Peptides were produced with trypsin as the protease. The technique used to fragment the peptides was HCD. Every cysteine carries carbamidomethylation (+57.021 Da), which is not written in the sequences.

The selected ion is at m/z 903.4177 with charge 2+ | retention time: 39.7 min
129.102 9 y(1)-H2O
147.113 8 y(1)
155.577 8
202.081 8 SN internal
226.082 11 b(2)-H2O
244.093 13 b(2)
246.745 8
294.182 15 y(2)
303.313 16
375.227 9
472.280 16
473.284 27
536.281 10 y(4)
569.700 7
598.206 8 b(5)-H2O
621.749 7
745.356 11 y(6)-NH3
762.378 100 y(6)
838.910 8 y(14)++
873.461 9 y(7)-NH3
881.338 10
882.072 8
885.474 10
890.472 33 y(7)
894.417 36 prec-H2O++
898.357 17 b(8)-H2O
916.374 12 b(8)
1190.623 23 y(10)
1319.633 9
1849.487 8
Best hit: ENENESNVKPENQFK - 99%
PTMs: none; Precursor mass error: -1.1 ppm; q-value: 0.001; Residues the ladder does not order: E3-E5, S6-V8, P10-E11, N12-Q13